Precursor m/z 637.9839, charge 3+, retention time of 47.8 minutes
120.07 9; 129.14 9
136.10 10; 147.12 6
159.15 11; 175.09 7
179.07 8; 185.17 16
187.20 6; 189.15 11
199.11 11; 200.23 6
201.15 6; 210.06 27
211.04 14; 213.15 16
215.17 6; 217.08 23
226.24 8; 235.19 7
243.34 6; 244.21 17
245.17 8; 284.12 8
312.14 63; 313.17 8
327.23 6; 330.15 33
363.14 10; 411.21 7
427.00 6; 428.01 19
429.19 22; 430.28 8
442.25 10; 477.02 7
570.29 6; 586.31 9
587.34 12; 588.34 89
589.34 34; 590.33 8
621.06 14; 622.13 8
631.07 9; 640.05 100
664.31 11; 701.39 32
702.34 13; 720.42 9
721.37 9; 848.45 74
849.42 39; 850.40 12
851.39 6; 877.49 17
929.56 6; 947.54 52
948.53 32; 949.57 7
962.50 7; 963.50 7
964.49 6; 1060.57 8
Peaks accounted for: none
Best hit: no reliable match
Neutral mass: 1910.930 Da

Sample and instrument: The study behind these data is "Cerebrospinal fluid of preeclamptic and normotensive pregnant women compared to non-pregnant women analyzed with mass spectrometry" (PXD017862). Sample: Homo sapiens. The study asks whether pregnancy-related proteins in cerebrospinal fluid are associated with preeclampsia. CSF collected at spinal anesthesia from preeclamptic women, normotensive pregnant women and non-pregnant women was compared by label-free proteomics. The sample: material: cerebrospinal fluid. Digestion was done with trypsin. MS instrument: Orbitrap Fusion Lumos | fragmentation: HCD. Expect fragment mass errors of up to 0.5 m/z.